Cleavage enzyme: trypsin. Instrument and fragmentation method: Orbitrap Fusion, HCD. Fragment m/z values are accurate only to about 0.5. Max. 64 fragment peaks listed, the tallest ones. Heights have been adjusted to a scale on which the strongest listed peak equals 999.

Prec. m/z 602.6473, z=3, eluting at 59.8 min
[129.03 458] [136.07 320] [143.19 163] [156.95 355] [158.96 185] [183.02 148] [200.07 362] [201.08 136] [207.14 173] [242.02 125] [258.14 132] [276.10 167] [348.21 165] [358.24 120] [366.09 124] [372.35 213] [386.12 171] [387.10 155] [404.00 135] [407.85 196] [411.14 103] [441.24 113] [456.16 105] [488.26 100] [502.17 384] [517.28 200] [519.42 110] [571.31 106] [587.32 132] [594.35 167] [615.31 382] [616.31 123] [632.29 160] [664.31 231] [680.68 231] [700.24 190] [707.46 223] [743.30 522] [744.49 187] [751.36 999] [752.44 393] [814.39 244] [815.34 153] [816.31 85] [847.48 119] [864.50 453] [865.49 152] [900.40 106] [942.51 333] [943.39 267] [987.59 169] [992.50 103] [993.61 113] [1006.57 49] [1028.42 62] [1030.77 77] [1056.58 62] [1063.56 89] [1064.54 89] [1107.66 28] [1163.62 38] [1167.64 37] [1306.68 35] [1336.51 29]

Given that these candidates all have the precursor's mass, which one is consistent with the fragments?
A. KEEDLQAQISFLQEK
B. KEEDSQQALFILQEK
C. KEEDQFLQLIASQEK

Choose A, KEEDLQAQISFLQEK. Matched b and y ions: 18 for A, 6 for B and 5 for C.

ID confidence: 0.99
Peaks accounted for:
y2 276.10
y4 517.28
y5 664.31
y6 751.36
y7 864.50
y8 992.50
y9 1063.56
b2 258.14
b4 502.17
b5 615.31
b6 743.30
b6++ 372.35
b7 814.39
b7++ 407.85
b8 942.51
y1-H2O 129.03
y3-H2O 386.12
y7-NH3 847.48
b9-H2O++ 519.42
a5 or y10-H2O++ 587.32
b5 isotope 616.31
b6 isotope 744.49
y6 isotope 752.44
b7 isotope 815.34
y7 isotope 865.49